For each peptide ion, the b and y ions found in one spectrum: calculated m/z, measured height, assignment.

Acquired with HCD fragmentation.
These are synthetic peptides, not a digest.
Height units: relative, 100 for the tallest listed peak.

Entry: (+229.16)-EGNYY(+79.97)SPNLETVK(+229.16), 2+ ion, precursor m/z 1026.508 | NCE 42
359.213: 50 (b1)
376.276: 100 (y1)
416.234: 26 (b2)
475.344: 29 (y2)
530.277: 57 (b3)
576.392: 30 (y3)
693.341: 35 (b4)
705.434: 12 (y4)
818.518: 6 (y5)
932.561: 2 (y6)
936.370: 15 (b5)
1023.402: 7 (b6)
1029.614: 8 (y7)
1116.646: 2 (y8)
1234.498: 2 (b8)

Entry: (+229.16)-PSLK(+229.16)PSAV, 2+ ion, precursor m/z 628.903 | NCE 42
189.123: 5 (y2)
276.155: 4 (y3)
373.208: 23 (y4)
414.255: 63 (b2)
442.802: 85 (b4^2)
491.328: 4 (b5^2)
527.339: 68 (b3)
534.845: 44 (b6^2)
570.363: 31 (b7^2)
730.466: 100 (y5)
843.550: 9 (y6)
884.597: 10 (b4)
930.582: 15 (y7)

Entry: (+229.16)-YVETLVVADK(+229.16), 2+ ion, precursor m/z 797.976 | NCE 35
376.276: 100 (y1)
393.234: 59 (b1)
491.303: 23 (y2)
492.302: 34 (b2)
562.340: 35 (y3)
621.345: 38 (b3)
661.408: 33 (y4)
722.392: 40 (b4)
760.477: 24 (y5)
835.476: 45 (b5)
873.561: 11 (y6)
934.545: 38 (b6)
974.608: 12 (y7)
1033.613: 15 (b7)
1103.651: 10 (y8)
1104.650: 8 (b8)
1202.719: 6 (y9)
1219.677: 8 (b9)

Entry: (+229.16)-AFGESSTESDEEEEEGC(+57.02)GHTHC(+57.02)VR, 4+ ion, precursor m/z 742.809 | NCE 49
175.119: 42 (y1)
274.187: 13 (y2)
286.142: 2 (y4^2)
301.207: 77 (b1)
434.218: 28 (y3)
448.276: 62 (b2)
505.297: 85 (b3)
571.277: 37 (y4)
634.340: 100 (b4)
672.325: 34 (y5)
721.372: 33 (b5)
808.404: 13 (b6)
809.384: 16 (y6)
866.405: 16 (y7)
909.452: 3 (b7)
1026.436: 7 (y8)
1083.457: 14 (y9)
1212.500: 6 (y10)
1341.542: 4 (y11)

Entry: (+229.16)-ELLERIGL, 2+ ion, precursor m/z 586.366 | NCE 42
132.102: 16 (y1)
189.123: 37 (y2)
302.207: 6 (y3)
359.213: 73 (b1)
435.766: 64 (b5^2)
458.309: 43 (y4)
472.297: 90 (b2)
492.308: 6 (b6^2)
520.819: 10 (b7^2)
585.381: 100 (b3)
587.351: 16 (y5)
700.435: 30 (y6)
714.424: 56 (b4)
813.519: 47 (y7)

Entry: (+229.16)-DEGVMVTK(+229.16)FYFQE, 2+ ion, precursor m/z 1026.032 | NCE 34
345.197: 100 (b1)
423.187: 6 (y3)
474.240: 58 (b2)
531.261: 57 (b3)
630.330: 78 (b4)
659.876: 77 (b8^2)
733.410: 90 (b9^2)
761.370: 74 (b5)
814.942: 87 (b10^2)
860.439: 55 (b6)
888.476: 38 (b11^2)
952.505: 32 (b12^2)
961.486: 28 (b7)
1090.577: 18 (y6)
1191.625: 19 (y7)
1290.693: 10 (y8)
1421.734: 11 (y9)
1520.802: 5 (y10)
1577.823: 7 (y11)

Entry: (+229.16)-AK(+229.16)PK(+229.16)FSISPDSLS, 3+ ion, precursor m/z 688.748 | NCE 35
106.050: 5 (y1)
219.134: 18 (y2)
301.207: 5 (b1)
329.736: 12 (b2^2)
518.246: 12 (y5)
556.892: 7 (b4^2)
605.278: 4 (y6)
630.426: 11 (b5^2)
658.465: 12 (b2)
673.942: 32 (b6^2)
730.484: 39 (b7^2)
774.000: 77 (b8^2)
880.040: 100 (b10^2)
923.556: 64 (b11^2)